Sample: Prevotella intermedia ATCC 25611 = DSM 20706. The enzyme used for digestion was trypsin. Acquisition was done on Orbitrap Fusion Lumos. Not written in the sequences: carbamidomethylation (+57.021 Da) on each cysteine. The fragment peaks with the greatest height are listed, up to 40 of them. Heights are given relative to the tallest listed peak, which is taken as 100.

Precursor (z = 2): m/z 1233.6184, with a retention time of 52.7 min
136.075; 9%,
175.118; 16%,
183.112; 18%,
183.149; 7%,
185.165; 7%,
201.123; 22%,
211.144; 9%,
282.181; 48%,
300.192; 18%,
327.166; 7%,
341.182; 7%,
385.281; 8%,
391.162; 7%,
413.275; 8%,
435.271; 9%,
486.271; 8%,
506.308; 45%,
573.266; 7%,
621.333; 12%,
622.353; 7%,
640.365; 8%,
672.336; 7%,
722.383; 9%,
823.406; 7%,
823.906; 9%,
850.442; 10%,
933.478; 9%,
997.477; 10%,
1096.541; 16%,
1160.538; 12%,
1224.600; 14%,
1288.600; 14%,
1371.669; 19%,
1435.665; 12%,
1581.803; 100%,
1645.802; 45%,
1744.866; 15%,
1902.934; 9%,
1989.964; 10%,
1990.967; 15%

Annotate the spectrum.
mz,ion
175.118,y_1
435.271,y_3
506.308,y_4
621.333,y_5
722.383,y_6
850.442,y_7
997.477,y_8
1160.538,y_9
1288.600,y_10
1435.665,y_11
1645.802,y_13
823.406,y_13(2+)
201.123,b_2
300.192,b_3
413.275,b_4
1744.866,b_15
933.478,y_8-64
1096.541,y_9-64
1224.600,y_10-64
1371.669,y_11-64
1581.803,y_13-64
1902.934,y_16-64
1989.964,y_17-64
183.112,b_2-18
282.181,b_3-18
640.365,b_7-18
385.281,a_4
183.149,internal-PL-28
211.144,internal-PL
486.271,internal-PLFQ
136.075,Imm-Y
823.906,y_13(2+) M+1
1990.967,y_17-64 M+1

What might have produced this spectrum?
- VTVISGTYPLFQYM[Oxidation]QTDAFIR 0.99

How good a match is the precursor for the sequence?
theoretical_mz=1233.6223; error=-3.2 ppm.

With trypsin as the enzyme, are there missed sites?
No missed sites.

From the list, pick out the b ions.
b2, b3, b4 and b15.

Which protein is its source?
TonB-dependent receptor (CTM50_08075, A0A2D3NC41), residues 542 to 562 (not unique: other genes encoding it, 12).